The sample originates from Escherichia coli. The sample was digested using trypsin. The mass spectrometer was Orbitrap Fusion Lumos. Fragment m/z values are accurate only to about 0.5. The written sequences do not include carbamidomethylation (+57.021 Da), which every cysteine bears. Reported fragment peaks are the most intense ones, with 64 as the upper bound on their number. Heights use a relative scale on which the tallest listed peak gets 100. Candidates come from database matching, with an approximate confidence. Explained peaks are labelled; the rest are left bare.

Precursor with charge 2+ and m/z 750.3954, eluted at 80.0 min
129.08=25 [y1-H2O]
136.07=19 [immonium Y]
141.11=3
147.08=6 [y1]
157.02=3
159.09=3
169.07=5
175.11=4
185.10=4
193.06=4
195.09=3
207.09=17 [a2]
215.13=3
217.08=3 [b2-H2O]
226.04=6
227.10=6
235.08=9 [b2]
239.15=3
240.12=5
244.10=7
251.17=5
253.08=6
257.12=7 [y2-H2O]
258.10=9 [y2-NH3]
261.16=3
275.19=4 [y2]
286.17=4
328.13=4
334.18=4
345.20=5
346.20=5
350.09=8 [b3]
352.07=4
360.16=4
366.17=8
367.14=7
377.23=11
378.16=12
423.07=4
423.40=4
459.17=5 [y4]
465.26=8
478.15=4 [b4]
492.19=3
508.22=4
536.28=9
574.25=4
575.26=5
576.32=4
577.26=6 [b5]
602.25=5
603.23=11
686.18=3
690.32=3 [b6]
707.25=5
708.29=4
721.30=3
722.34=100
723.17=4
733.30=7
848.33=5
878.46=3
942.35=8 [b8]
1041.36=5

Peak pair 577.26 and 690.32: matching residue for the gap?
The difference is 113.06, which corresponds to leucine or isoleucine (L/I), residue mass 113.08.

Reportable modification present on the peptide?
No modifications to list.

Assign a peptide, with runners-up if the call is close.
AYDQVLHDVAIQK
ID confidence: confident

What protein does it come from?
1-deoxy-D-xylulose-5-phosphate synthase (dxs, Q8XE76), residues 399 to 411.